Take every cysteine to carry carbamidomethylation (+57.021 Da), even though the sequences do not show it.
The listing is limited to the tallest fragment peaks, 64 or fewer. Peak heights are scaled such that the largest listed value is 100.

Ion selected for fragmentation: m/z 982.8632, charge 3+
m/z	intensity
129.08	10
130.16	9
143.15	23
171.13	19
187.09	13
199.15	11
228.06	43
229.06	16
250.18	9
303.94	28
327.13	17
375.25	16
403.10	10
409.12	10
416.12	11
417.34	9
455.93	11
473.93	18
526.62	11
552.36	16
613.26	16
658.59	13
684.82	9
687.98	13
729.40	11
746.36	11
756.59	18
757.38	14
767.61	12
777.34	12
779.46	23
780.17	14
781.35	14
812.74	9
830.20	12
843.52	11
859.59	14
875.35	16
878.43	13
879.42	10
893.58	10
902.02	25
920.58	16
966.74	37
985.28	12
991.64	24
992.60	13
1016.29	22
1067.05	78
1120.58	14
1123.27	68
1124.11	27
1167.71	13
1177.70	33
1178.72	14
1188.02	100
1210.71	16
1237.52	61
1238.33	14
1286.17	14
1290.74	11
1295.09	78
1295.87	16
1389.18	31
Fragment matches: y4 at 416.12 | y8 at 920.58 | y9 +A at 991.64 | y11 +SV at 1177.70 | y12 +L at 1290.74 | y16++ at 902.02 | y17++ +E at 966.74 | y18++ +V at 1016.29 | y19++ +T at 1067.05 | y20++ +L at 1123.27 | y21++ +E at 1188.02 | y22++ +V at 1237.52 | y23++ +D at 1295.09 | y25++ +GM at 1389.18 | b2 +VA at 171.13 | b3 +G at 228.06 | a2 at 143.15 | y9 M+1 at 992.60 | y11 M+1 at 1178.72
Interpretation: VAGMDVELTVEERNLLSVAYKNVIGAR
Match probability: 99%
Elemental formula: C128H216N36O41S | Monoisotopic mass: 2945.5644 Da | Precursor mass error: +1.1 ppm | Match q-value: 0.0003 | Protein match: 14-3-3 protein epsilon (Ywhae, P62260)

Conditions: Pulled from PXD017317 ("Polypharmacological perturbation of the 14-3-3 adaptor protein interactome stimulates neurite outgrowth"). The origin of the sample is Rattus norvegicus. Sample conditions: material: cortical neuron lysate; time: 7 days in vitro; extract: GST-14-3-3 epsilon pull-down. The proteins were cleaved with trypsin. Spectra from Orbitrap Fusion. Fragments were measured at unit resolution, so match them within 0.5 m/z.